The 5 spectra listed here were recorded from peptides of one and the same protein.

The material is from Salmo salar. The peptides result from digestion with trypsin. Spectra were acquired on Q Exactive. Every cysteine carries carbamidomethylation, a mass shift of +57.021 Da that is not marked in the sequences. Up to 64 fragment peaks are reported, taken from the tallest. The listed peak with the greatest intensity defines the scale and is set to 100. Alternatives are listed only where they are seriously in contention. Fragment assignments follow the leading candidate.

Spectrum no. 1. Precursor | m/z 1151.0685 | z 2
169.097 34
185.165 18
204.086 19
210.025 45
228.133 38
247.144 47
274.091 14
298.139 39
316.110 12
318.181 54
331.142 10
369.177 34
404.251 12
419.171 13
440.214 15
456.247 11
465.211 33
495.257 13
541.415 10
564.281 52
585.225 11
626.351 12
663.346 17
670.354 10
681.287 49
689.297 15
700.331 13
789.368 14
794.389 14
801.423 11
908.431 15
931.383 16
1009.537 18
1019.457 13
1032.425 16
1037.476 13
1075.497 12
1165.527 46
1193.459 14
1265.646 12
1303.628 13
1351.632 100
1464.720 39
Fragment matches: {"VQ internal": 228.133, "b(2)": 247.144, "b(3)": 318.181, "y(4)": 404.251, "y(5)": 564.281, "y(6)": 663.346, "y(7)": 794.389, "y(8)": 908.431, "y(9)-H2O": 1019.457, "y(9)": 1037.476, "y(10)": 1165.527, "y(12)": 1351.632, "y(13)": 1464.720}
Proposed sequence: VFAMSSTLISVQENMVCSAVK
Conf.: 99%

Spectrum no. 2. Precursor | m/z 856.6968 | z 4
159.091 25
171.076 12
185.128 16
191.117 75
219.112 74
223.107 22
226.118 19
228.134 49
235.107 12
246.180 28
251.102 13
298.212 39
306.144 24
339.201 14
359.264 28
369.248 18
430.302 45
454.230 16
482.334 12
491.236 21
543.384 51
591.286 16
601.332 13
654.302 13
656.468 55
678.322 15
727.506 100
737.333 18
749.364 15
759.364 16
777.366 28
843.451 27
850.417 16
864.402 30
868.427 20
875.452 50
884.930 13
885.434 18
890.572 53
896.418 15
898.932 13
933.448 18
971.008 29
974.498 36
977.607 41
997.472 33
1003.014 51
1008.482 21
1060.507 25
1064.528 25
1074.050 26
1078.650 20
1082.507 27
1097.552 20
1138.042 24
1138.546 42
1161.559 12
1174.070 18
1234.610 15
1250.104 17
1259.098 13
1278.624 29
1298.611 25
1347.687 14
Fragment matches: {"imm. W": 159.091, "AL internal": 185.128, "a(2)": 191.117, "b(2)": 219.112, "SY-CO internal": 223.107, "PQ internal": 226.118, "YA internal": 235.107, "y(2)": 246.180, "SY internal": 251.102, "ALL internal": 298.212, "b(3)": 306.144, "PQL internal": 339.201, "y(3)": 359.264, "ALLA internal": 369.248, "y(4)": 430.302, "PQLD internal": 454.230, "PAGHQ internal": 491.236, "y(5)": 543.384, "PQLDH internal": 591.286, "PAGHQY internal": 654.302, "y(6)": 656.468, "b(18)³⁺": 678.322, "y(7)": 727.506, "b(7)": 759.364, "PQLDHW internal": 777.366, "y(23)³⁺": 843.451, "a(8)": 868.427, "b(16)²⁺": 884.930, "b(16)²⁺ isotope": 885.434, "y(8)": 890.572, "b(8)": 896.418, "y(9)": 977.607, "b(18)-NH3²⁺": 1008.482, "b(19)-H2O²⁺": 1064.528, "y(10)": 1078.650, "b(9)": 1082.507, "b(20)²⁺": 1138.042, "b(20)²⁺ isotope": 1138.546, "b(23)-NH3²⁺": 1259.098, "b(11)": 1278.624}
Proposed sequence: FASPQLDHWPVPAGHQYTLEATSYALLALVK
Conf.: 99%

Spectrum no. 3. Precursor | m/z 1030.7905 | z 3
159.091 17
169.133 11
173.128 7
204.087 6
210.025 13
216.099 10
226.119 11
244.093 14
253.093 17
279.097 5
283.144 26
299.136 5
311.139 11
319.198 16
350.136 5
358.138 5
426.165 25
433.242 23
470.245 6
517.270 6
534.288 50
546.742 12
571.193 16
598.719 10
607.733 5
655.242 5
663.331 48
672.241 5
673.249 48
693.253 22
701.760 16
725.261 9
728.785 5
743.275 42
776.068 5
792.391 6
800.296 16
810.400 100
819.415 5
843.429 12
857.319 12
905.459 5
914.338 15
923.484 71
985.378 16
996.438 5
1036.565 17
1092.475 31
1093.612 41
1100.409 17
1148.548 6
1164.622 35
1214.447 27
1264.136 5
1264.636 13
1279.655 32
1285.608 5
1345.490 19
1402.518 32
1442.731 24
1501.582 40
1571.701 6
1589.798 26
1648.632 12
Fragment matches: {"TN internal": 216.099, "GAD internal": 244.093, "b(2)": 253.093, "YD internal": 279.097, "FY-CO internal": 283.144, "FY internal": 311.139, "y(3)": 319.198, "YDA internal": 350.136, "GADN internal": 358.138, "FYD internal": 426.165, "y(4)": 433.242, "y(5)": 534.288, "b(5)": 571.193, "b(13)-H2O²⁺": 598.719, "b(13)²⁺": 607.733, "y(6)": 663.331, "b(6)": 672.241, "b(14)²⁺": 673.249, "b(15)-NH3²⁺": 693.253, "b(15)²⁺": 701.760, "b(7)-H2O": 725.261, "b(7)": 743.275, "y(7)-H2O": 792.391, "b(8)": 800.296, "y(7)": 810.400, "b(9)": 857.319, "b(10)": 914.338, "y(8)": 923.484, "b(11)": 985.378, "y(9)": 1036.565, "b(12)": 1100.409, "y(11)": 1164.622, "b(13)": 1214.447, "y(12)": 1279.655, "b(14)": 1345.490, "b(15)": 1402.518, "y(13)": 1442.731, "b(16)": 1501.582, "y(14)": 1589.798, "b(17)": 1648.632}
Proposed sequence: HDTGCTAGGGADNMGVFYDAGLLFETNTAK
Conf.: 99%

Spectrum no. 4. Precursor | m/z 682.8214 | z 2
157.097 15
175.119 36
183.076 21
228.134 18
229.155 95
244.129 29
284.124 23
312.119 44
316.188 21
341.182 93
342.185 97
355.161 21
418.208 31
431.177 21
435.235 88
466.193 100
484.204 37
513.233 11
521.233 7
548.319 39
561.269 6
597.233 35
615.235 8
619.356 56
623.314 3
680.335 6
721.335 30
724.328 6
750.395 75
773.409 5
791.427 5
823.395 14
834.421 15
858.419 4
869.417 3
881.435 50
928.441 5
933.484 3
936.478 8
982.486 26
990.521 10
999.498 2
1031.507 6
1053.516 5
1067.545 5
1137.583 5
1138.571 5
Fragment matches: {"y(1)": 175.119, "b(2)": 183.076, "a(3)": 284.124, "b(3)": 312.119, "y(3)-NH3": 418.208, "y(3)": 435.235, "b(5)-H2O": 466.193, "b(5)": 484.204, "y(4)": 548.319, "b(6)-H2O": 597.233, "y(5)": 619.356, "y(6)": 750.395, "y(7)": 881.435, "y(8)": 982.486, "y(9)": 1053.516}
Proposed sequence: (pyro)-QAEATMMALPYR
Conf.: 99%

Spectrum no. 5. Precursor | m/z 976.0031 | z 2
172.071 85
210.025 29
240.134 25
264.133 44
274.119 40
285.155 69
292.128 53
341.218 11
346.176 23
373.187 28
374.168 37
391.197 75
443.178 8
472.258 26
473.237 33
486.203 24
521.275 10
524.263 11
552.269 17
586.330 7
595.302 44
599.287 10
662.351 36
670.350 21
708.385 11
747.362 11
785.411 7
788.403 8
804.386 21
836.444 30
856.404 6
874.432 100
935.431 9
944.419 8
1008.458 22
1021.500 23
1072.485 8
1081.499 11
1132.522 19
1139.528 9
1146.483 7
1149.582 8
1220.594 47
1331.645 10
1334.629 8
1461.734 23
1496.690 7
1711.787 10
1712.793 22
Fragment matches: {"a(2)": 264.133, "b(2)-H2O": 274.119, "b(2)": 292.128, "VLQ internal": 341.218, "b(3)-H2O": 373.187, "b(3)-NH3": 374.168, "b(3)": 391.197, "b(4)-H2O": 472.258, "b(4)-NH3": 473.237, "PDCL internal": 486.203, "PDCLL internal": 599.287, "y(5)": 662.351, "b(7)-NH3": 785.411, "y(7)": 874.432, "y(8)": 1021.500, "y(9)-NH3": 1132.522, "y(10)": 1220.594, "y(12)": 1461.734}
Proposed sequence: QYVVLQAQFPDCLLEK
Conf.: 99%

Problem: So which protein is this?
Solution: Complement C3 (LOC106605128, A0ABM3ETF7).